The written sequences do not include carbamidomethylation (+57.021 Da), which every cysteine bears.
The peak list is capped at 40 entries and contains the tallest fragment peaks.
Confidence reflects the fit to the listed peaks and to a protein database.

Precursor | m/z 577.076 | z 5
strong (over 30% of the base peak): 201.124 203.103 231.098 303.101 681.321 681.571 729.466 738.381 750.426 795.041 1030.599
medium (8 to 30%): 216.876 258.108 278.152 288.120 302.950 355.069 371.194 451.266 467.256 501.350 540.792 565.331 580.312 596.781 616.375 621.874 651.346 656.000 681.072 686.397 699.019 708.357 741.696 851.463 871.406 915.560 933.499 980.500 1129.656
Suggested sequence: AAQDLCEEALRHYEDFPKLWMMK - very likely
Elemental formula: C128H193N33O37S3
Calculated mass: 2880.3397 Da
Protein match: Pre-mRNA-processing factor 6 (PRPF6, O94906)
Residues: 693-715
Taxon: Homo sapiens
Precursor neutral mass: 2880.344 Da
What each peak is:
- 278.15: y(2)
- 467.26: y(7)++
- 540.79: y(8)++
- 708.36: y(5)
- 741.70: y(17)+++
- 795.04: y(18)+++
- 933.50: y(7)

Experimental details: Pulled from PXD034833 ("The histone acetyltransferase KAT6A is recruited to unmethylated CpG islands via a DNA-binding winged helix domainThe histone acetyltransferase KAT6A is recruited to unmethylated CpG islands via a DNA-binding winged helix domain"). Derived from Homo sapiens. Sample details: strain: HEK293; material: cells; extract: FLAG immunoprecipitation. Cleaved with trypsin. Instrument used: Q Exactive HF. Fragmentation used: HCD.